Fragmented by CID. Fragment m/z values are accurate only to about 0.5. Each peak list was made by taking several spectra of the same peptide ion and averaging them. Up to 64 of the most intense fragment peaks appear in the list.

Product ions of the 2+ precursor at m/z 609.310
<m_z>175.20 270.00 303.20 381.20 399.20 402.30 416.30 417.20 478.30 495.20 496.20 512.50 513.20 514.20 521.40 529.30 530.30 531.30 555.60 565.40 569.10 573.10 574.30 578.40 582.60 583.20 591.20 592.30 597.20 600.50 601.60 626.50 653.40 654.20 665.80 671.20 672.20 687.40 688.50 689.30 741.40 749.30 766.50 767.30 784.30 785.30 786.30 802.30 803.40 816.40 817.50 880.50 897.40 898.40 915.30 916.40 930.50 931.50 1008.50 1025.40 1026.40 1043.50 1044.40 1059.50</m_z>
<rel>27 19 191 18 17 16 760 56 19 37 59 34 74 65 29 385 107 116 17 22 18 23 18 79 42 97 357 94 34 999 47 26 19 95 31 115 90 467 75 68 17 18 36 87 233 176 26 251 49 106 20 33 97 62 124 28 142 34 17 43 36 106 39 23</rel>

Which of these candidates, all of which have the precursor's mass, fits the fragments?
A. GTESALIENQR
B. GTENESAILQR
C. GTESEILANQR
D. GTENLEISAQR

The answer is B.

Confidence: high
Explained peaks:
175.20  y1
303.20  y2
416.30  y3
417.20  y3 isotope
513.20  b5-H2O
529.30  y4
531.30  b5
671.20  b7-H2O
687.40  y6
688.50  y6 isotope
689.30  b7
784.30  b8-H2O
802.30  b8
803.40  b8 isotope
816.40  y7
817.50  y7 isotope
897.40  b9-H2O
915.30  b9
916.40  b9 isotope
930.50  y8
931.50  y8 isotope
1025.40  b10-H2O
1043.50  b10
1044.40  b10 isotope
1059.50  y9